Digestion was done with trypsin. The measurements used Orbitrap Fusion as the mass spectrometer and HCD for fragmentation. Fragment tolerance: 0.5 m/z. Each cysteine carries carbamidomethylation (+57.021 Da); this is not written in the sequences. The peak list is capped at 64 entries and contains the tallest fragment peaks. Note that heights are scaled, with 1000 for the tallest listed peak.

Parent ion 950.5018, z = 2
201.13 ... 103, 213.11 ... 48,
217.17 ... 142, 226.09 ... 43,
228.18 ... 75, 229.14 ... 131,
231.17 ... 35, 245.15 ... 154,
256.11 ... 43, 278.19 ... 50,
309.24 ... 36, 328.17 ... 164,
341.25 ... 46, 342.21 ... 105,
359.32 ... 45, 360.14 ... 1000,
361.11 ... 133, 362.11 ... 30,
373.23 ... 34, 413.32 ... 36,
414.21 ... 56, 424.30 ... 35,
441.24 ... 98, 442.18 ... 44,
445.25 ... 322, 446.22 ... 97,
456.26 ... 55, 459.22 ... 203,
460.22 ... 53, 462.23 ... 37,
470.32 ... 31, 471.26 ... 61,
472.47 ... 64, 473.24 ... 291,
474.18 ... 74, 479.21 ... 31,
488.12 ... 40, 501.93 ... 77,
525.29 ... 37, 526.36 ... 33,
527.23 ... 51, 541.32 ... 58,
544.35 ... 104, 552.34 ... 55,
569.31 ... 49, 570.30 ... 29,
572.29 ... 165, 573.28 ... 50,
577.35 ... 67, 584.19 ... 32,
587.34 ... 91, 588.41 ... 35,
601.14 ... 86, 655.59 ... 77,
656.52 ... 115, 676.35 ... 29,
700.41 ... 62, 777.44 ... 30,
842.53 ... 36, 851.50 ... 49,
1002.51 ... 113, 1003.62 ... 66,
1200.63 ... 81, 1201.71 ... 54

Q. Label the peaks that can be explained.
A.
278.19 → y2 +MK
462.23 → y4 +AL
577.35 → y5 +D
676.35 → y6 +V
777.44 → y7 +T
1002.51 → y9 +PQ
501.93 → y9 2+
552.34 → y10 2+ +T
1200.63 → y11 +P
601.14 → y11 2+
245.15 → b2 +ML
360.14 → b3 +D
473.24 → b4 +I
572.29 → b5 +V
700.41 → b6 +Q
373.23 → y3-H2O
342.21 → b3-H2O
217.17 → a2
544.35 → a5
445.25 → a4 or y4-NH3
361.11 → b3 iso1
474.18 → b4 iso1
573.28 → b5 iso1
1003.62 → y9 iso1
1201.71 → y11 iso1

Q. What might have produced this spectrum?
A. MLDIVQPTPQTVDALMK
Confidence in the match: 99%

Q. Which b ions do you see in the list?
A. b2, b3, b4, b5 and b6.

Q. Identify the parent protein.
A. Small ribosomal subunit protein uS10 (rpsJ, A0A147HZQ3, Sphingomonas sanguinis), residues 72 to 88 (not unique: other genes encoding it, 1).

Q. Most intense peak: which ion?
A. m/z 360.14 is due to b3, that is, the first 3 residues (MLD), charge 1+.

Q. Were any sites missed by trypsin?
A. Missed cleavages: none.